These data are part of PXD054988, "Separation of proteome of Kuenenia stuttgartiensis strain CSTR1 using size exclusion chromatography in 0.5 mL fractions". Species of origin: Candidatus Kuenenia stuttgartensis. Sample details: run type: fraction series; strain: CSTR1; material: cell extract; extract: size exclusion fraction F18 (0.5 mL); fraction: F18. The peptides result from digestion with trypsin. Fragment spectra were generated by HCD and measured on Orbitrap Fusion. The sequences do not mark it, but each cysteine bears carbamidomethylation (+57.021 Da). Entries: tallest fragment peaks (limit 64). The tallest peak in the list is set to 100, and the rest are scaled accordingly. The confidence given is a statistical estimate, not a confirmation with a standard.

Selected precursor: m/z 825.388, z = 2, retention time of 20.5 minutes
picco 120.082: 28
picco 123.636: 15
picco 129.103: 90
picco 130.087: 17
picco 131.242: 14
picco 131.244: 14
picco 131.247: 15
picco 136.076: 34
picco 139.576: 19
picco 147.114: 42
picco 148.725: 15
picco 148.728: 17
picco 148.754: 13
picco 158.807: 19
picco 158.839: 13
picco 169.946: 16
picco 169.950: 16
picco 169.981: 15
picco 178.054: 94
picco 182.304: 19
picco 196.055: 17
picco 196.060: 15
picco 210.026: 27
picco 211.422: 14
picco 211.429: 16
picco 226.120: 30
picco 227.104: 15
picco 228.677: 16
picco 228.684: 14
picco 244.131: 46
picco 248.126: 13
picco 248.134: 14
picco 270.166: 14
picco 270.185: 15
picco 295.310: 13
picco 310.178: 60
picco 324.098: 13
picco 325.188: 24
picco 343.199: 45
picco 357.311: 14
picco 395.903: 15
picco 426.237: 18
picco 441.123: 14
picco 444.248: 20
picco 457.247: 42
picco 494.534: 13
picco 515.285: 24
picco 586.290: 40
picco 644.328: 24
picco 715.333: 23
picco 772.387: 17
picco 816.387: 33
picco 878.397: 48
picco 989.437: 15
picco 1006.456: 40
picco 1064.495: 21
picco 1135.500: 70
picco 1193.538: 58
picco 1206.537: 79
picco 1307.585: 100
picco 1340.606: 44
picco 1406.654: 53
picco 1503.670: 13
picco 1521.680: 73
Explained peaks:
- y1 +K, 147.114
- y2 +Y, 310.178
- y3 +F, 457.247
- y4 +E, 586.290
- y5 +E, 715.333
- y6 +Y, 878.397
- y7 +Q, 1006.456
- y8 +E, 1135.500
- y9 +A, 1206.537
- y10 +T, 1307.585
- y11 +V, 1406.654
- y12 +D, 1521.680
- b2 +KD, 244.131
- b3 +V, 343.199
- b4 +T, 444.248
- b5 +A, 515.285
- b6 +E, 644.328
- b7 +Q, 772.387
- b9 +YE, 1064.495
- b10 +E, 1193.538
- b11 +F, 1340.606
- b12 +Y, 1503.670
- y1-H2O, 129.103
- y1-NH3, 130.087
- y7-NH3, 989.437
- b2-H2O, 226.120
- b2-NH3, 227.104
- b3-H2O, 325.188
- b4-H2O, 426.237
- precursor-H2O++, 816.387
- imm F, 120.082
- imm Y, 136.076
First choice: KDVTAEQYEEFYK (very strong)
Mods: none; Formula: C75H108N16O26; Monoisotopic mass: 1648.7621 Da; Intensity explained: 69%; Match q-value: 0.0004; Neutral mass: 1648.761 Da; Residues the ladder does not order: none